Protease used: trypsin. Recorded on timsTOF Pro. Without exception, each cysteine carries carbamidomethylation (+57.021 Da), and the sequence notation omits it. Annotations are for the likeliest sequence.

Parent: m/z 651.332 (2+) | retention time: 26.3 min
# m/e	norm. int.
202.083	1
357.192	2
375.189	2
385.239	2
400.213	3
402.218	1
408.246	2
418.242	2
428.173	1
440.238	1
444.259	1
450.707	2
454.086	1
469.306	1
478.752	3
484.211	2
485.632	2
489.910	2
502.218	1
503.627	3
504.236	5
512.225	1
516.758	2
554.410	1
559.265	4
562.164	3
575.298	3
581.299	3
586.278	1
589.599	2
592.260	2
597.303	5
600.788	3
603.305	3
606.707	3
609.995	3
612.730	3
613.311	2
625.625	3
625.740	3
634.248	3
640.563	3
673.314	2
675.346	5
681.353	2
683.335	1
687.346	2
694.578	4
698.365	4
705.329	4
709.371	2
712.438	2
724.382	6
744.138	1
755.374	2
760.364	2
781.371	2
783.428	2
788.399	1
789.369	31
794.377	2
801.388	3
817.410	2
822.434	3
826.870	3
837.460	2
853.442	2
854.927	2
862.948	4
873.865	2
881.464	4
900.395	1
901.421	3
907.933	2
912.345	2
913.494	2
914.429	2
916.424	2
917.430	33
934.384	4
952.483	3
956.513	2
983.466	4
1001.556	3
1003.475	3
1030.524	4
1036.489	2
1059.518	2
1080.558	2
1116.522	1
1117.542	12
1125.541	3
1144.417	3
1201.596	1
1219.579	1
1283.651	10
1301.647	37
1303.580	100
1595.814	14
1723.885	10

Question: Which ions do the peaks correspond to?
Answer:
ion	m/z
y3 +EAR	375.19
y4 +E	504.24
y5 +V	603.31
y7 +DA	789.37
y8 +Q	917.43
y9 +L	1030.52
y10 +S	1117.54
y10++	559.27
b4	385.24
y3-H2O	357.19
y5-NH3	586.28
y8-NH3	900.40
y8-NH3++	450.71
b7-H2O	681.35

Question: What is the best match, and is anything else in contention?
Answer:
1. LASLQDAVEEAR, probability 99%

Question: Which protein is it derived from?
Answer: Kinesin motor domain-containing protein (PDIGIT_LOCUS701, A0A9W4XDF8), residues 859 to 870.